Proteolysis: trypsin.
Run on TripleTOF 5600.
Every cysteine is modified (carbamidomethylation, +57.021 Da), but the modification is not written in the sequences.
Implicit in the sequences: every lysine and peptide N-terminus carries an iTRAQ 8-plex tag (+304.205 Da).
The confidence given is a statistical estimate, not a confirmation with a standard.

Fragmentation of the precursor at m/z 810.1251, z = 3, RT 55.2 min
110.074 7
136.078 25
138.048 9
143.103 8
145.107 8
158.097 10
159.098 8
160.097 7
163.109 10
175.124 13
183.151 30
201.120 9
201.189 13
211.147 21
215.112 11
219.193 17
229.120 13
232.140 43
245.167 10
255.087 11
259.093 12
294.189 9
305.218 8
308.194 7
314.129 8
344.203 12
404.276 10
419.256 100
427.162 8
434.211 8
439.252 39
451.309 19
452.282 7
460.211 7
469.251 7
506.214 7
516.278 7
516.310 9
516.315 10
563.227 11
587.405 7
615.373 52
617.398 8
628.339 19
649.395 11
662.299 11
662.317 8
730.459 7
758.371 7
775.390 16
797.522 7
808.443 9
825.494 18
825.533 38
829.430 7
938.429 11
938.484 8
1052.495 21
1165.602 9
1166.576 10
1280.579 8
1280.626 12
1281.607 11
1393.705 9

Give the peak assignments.
232.140,y2
662.317,y6
775.390,y7
1052.495,y9
1165.602,y10
1280.626,y11
1393.705,y12
419.256,b1
516.310,b2
615.373,b3
215.112,y2-17
758.371,y7-17
439.252,internal PLID
649.395,internal PIPLID
136.078,imm Y

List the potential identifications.
1. NPVPIPLIDINYLVESDGR [secure]